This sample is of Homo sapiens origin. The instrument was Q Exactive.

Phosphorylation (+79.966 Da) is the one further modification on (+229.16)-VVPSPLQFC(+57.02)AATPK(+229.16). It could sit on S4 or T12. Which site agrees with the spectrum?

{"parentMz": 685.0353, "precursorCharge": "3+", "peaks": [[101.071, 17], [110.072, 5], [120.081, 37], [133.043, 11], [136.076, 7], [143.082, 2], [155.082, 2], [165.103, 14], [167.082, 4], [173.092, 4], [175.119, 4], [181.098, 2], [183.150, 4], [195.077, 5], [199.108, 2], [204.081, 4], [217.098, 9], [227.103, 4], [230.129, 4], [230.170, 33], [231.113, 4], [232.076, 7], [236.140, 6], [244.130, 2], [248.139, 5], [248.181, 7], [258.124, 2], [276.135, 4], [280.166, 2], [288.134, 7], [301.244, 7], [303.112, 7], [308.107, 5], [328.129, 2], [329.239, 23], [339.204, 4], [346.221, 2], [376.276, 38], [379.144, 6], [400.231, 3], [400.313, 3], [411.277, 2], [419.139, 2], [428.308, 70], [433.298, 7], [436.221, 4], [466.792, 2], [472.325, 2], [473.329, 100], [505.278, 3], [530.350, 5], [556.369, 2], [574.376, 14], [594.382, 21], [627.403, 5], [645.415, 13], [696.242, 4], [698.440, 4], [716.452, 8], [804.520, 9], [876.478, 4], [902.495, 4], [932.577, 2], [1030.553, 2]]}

Compatible with y3 at 574.376, y4 at 645.415 and y5 at 716.452: S4. Not compatible: T12. The site turns out to be S4: (+229.16)-VVPS(+79.97)PLQFC(+57.02)AATPK(+229.16).

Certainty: 0.99
Fragment matches: y2 473.33 | b2 428.31 | y1 376.28 | immonium F 120.08 | intact tag 230.17 | b1 329.24 | b4-H3PO4 594.38 | immonium Q 101.07 | y3 574.38 | y4 645.42 | immonium C(cam) 133.04 | b6-H3PO4 804.52 | y5 716.45 | int(C(+57.02)A) 232.08 | int(C(+57.02)AA) 303.11 | a1 301.24 | int(FC(+57.02)A) 379.14 | y4-H2O 627.40 | int(FC(+57.02)) 308.11 | int(QF-CO) 248.14 | b6 902.50 | int(C(+57.02)A-CO) 204.08 | int(QF) 276.14 | y6 876.48 | int(AT) 173.09 | int(PLQ) 339.20 | y5-H2O 698.44 | a2 400.31 | int(AA) 143.08 | int(TP) 199.11 | y3-H2O 556.37 | int(AT-H2O) 155.08 | int(AAT) 244.13 | b7 1030.55 | b7-H3PO4 932.58 | int(TP-H2O) 181.10